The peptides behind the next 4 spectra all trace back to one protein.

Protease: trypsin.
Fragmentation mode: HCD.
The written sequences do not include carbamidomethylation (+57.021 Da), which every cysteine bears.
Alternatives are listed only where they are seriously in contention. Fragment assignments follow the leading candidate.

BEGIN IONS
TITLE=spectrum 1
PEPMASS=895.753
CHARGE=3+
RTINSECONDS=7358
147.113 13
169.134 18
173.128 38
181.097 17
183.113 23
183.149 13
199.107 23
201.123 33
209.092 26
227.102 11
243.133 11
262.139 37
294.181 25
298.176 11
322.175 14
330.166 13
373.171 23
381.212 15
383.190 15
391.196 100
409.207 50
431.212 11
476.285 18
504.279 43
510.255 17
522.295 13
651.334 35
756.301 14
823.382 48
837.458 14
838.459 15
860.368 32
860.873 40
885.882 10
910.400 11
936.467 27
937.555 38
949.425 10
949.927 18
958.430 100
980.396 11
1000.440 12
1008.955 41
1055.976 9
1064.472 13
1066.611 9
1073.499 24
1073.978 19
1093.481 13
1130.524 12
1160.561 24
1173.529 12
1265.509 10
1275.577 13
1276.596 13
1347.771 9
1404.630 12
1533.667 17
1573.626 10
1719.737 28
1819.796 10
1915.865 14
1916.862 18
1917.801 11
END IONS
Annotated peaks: 958.430 y17^2 | 409.207 b4-H2O | 823.382 y7 | 1008.955 y18^2 | 860.873 y15^2+i | 173.128 internal-IS-CO | 262.139 y2 | 651.334 y5 | 201.123 internal-IS | 860.368 y15^2 | 1719.737 y15 | 936.467 y8 | 209.092 b2-H2O | 1160.561 y10 | 183.113 internal-IS-H2O | 373.171 y3-H2O | 199.107 a2 | 949.927 y17-H2O^2+i | 1916.862 y17+i | 1533.667 y13 | 383.190 internal-PVGE | 322.175 b3-H2O | 1915.865 y17 | 1064.472 y19-H2O^2 | 330.166 internal-SLE | 1275.577 y11 | 522.295 b5-H2O | 147.113 y1 | 1000.440 y18-NH3^2 | 1404.630 y12 | 1173.529 y21^2 | 243.133 internal-LE | 431.212 internal-SLET | 227.102 b2 | 298.176 internal-PIS | 949.425 y17-H2O^2
Top hit: EPISLETPVGEEEDSHLGDFIEDK
Chance of being right: 0.99
Alternative assignments: nothing close

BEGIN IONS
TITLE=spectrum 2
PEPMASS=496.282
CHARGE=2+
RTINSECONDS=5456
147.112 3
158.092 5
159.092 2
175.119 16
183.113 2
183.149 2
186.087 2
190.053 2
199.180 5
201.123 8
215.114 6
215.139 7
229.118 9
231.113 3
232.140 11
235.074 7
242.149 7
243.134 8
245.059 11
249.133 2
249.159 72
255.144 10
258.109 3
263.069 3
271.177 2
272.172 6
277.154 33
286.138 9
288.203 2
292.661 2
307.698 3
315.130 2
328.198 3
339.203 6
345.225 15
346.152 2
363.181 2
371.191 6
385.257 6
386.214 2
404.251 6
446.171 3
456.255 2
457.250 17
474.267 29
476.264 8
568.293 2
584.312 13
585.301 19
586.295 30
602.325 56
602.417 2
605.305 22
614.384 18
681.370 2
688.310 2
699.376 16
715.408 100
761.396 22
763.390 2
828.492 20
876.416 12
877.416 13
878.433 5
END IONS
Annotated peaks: 715.408 y6 | 249.159 a2 | 602.325 y5 | 277.154 b2 | 474.267 y4 | 828.492 y7 | 585.301 y5-NH3 | 175.119 y1 | 345.225 y3 | 584.312 y5-H2O | 232.140 y2 | 243.134 internal-EL | 242.149 internal-IQ | 215.139 internal-EL-CO | 371.191 internal-IQE | 215.114 y2-NH3 | 158.092 y1-NH3 | 258.109 internal-QE | 328.198 y3-NH3 | 292.661 y5-H2O^2 | 456.255 y4-H2O
Top hit: YLIQELGR
Chance of being right: 0.99
Alternative assignments: nothing close

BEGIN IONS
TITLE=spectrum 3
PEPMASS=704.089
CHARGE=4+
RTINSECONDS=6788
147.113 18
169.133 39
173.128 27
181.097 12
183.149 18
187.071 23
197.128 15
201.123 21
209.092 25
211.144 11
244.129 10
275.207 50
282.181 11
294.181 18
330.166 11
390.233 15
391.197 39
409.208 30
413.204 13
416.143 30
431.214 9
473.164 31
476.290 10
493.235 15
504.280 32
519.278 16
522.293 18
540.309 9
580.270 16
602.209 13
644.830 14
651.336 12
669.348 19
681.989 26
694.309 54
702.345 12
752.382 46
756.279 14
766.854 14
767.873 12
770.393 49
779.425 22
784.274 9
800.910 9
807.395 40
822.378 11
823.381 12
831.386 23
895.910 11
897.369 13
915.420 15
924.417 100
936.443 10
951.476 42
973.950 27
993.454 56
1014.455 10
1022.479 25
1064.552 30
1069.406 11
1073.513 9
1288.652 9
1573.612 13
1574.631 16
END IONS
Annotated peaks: 924.417 y16^2 | 275.207 y2 | 770.393 b7 | 752.382 b7-H2O | 951.476 y8 | 169.133 internal-PV-CO | 1064.552 y9 | 409.208 b4-H2O | 173.128 internal-IS-CO | 973.950 y17^2 | 681.989 y18^3 | 1022.479 y18^2 | 209.092 b2-H2O | 187.071 internal-GE | 831.386 y14^2 | 779.425 y6 | 201.123 internal-IS | 669.348 b6 | 183.149 internal-PI-CO | 147.113 y1 | 522.293 b5-H2O | 519.278 y4 | 390.233 y3 | 915.420 y16-H2O^2 | 197.128 internal-PV | 644.830 y11^2 | 702.345 y12^2 | 651.336 b6-H2O | 895.910 y15^2 | 330.166 internal-SLE | 211.144 internal-PI | 822.378 y14-H2O^2 | 244.129 internal-DK | 540.309 b5 | 1288.652 y11 | 431.214 internal-SLET
Top hit: EPISLETPVGEEEDSHLGDFIEDKK
Chance of being right: 0.99
Alternative assignments: nothing close

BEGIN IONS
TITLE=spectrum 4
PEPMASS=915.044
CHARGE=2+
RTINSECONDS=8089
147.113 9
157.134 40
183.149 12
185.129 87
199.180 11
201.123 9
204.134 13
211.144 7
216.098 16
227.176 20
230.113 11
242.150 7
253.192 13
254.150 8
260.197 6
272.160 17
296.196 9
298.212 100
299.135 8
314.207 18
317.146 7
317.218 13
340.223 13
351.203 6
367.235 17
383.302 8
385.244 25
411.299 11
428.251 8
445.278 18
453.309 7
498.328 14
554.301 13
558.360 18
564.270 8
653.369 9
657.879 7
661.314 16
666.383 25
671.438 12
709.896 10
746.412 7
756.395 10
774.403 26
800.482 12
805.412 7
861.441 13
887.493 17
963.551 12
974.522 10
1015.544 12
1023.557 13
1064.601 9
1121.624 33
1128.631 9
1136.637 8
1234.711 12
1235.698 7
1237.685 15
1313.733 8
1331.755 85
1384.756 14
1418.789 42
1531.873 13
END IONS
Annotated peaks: 298.212 b3 | 185.129 b2 | 1331.755 y12 | 1418.789 y13 | 157.134 a2 | 1121.624 y10 | 666.383 y12^2 | 227.176 internal-IL | 445.278 y4 | 558.360 y5 | 314.207 internal-LLS | 272.160 internal-LGT | 498.328 b5 | 204.134 y2 | 317.218 y3 | 1531.873 y14 | 800.482 y7 | 963.551 y8 | 671.438 y6 | 183.149 internal-PL-CO | 1234.711 y11 | 199.180 internal-IL-CO | 411.299 b4 | 709.896 y13^2 | 1064.601 y9 | 296.196 internal-LLS-H2O | 201.123 internal-LS | 147.113 y1 | 428.251 y4-NH3 | 383.302 a4 | 1313.733 y12-H2O | 254.150 internal-LGT-H2O | 242.150 internal-IQ | 211.144 internal-PL
Top hit: AILLSPLGTYEIIQLGK
Chance of being right: 0.99
Alternative assignments: nothing close

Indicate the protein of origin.
RNA polymerase sigma factor SigA (sigA, A0A150WRT7, Bdellovibrio bacteriovorus).

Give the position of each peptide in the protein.
AILLSPLGTYEIIQLGK (155-171), YLIQELGR (465-472), EPISLETPVGEEEDSHLGDFIEDK (499-522), EPISLETPVGEEEDSHLGDFIEDKK (499-523).

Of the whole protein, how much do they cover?
Coverage 8% (50/609 residues).